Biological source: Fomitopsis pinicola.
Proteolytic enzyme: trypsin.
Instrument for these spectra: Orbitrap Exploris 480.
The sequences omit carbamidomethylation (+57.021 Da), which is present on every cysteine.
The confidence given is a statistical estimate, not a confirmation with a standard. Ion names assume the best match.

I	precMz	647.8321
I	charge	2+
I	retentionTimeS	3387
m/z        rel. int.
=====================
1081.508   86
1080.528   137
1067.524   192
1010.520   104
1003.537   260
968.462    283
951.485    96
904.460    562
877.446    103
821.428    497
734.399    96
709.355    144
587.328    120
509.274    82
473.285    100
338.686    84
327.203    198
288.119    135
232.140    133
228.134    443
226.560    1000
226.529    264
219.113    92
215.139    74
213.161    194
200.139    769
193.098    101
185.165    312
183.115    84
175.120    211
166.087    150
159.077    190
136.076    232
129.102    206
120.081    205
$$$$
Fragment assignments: [(175.120, "y1 +R"), (232.140, "y2 +G"), (473.285, "y4 +QI"), (587.328, "y5 +N"), (734.399, "y6 +F"), (821.428, "y7 +S"), (968.462, "y8 +M[+15.9949]"), (1067.524, "y9 +V"), (228.134, "b2 +NL"), (327.203, "b3 +V"), (904.460, "y8-CH4SO"), (1003.537, "y9-CH4SO"), (200.139, "a2"), (120.081, "Imm-F")]
Best match: NLVM[+15.9949]SFNQIGR, probability 0.99
Elemental formula: C55H91N17O17S; Calculated monoisotopic mass: 1293.6500 Da; Precursor mass error: -0.2 ppm; Matched intensity: 51%; Observed mass: 1293.650 Da
Probable second peptide in the scan: VIEEIAEGTFGK, charge 2, m/z 646.84; its peaks: b2 213.161, y5 509.274, y7 709.355, y9 951.485, y10 1080.528